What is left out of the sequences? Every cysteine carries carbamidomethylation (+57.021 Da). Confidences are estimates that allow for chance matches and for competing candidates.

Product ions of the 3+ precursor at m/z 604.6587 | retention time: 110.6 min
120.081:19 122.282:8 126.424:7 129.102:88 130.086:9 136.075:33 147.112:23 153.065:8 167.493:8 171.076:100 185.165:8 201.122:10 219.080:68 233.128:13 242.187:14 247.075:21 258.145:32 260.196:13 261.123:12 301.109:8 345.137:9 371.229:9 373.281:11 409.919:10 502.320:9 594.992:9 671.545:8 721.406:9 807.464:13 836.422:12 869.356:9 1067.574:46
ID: DMSGLLKPYAAYELIK
Probability correct: 90%
Molecular formula: C84H134N18O24S; Theoretical neutral mass: 1810.9539 Da; Mass error: +0.2 ppm; Share of listed intensity explained: 60%; Bond coverage: 7 of 15; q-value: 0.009
Fragment ions: 129.102 y1-H2O, 219.080 a2, 1067.574 y9, 136.075 imm(Y), 258.145 int SGL, 147.112 y1, 247.075 b2, 242.187 y2-H2O, 260.196 y2, 807.464 y7, 373.281 y3, 371.229 int SGLL, 502.320 y4, 130.086 y1-NH3

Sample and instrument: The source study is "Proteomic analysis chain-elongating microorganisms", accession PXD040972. Experimental condition: organism: Clostridium kluyveri-dominated enrichment culture; material: cell pellet; medium: mineral medium. Proteins were digested with trypsin. Instrument: Q Exactive (fragmentation by HCD).